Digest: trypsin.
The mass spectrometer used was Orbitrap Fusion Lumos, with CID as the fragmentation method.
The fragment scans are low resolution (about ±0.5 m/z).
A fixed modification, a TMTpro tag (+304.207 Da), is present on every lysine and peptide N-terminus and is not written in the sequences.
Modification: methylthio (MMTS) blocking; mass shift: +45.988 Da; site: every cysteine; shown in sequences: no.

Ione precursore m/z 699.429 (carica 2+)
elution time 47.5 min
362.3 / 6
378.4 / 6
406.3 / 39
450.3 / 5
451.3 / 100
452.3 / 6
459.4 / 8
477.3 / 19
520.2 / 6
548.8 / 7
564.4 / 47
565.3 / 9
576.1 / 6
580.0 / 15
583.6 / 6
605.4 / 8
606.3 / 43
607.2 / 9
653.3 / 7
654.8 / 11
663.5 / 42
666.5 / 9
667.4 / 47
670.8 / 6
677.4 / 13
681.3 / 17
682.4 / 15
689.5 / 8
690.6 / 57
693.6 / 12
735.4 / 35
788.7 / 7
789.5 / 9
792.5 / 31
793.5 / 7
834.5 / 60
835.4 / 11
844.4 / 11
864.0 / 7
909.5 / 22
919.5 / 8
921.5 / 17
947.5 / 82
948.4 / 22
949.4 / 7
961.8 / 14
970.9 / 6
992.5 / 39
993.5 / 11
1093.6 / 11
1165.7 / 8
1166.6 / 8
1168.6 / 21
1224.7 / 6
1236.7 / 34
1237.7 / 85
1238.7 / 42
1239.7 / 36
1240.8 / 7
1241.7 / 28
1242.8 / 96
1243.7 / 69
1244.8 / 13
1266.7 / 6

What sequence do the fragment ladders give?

In neutral form, the 2+ precursor at m/z 699.429 has a mass of 1396.843 Da.

y-ion series, C-terminus onward, starting at 19.018 (water plus a proton):
y1 451.3: +432.3 = K(+304.21)
y2 564.4: +113.1 = L/I
y3 663.5: +99.1 = V
y4 792.5: +129.0 = E
y5 921.5: +129.0 = E
y6 992.5: +71.0 = A
Whole peptide (MH+) minus the last y ion: 405.4 = T with the terminal +304.21

The b ladder begins at 1.007 (a proton) and is read from the N-terminus:
b1 406.3: +405.3 = T with the terminal +304.21
b2 477.3: +71.0 = A
b3 606.3: +129.0 = E
b4 735.4: +129.1 = E
b5 834.5: +99.1 = V
b6 947.5: +113.0 = L/I
Interval from the last b ion to the full peptide (MH+ less H2O): 432.3 = K(+304.21)

Spectrum assigned to TAEEVIK (calc. 1396.842 Da). The masses do not tell L from I, so that choice is not read from the ladders.

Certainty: high
Assigned peaks: 406.3: b1, 451.3: y1, 452.3: y1 M+1, 459.4: b2-H2O, 477.3: b2, 564.4: y2, 565.3: y2 M+1, 606.3: b3, 607.2: b3 M+1, 663.5: y3, 690.6: p-H2O^2, 735.4: b4, 792.5: y4, 793.5: y4 M+1, 834.5: b5, 835.4: b5 M+1, 919.5: a6, 921.5: y5, 947.5: b6, 948.4: b6 M+1, 992.5: y6, 993.5: y6 M+1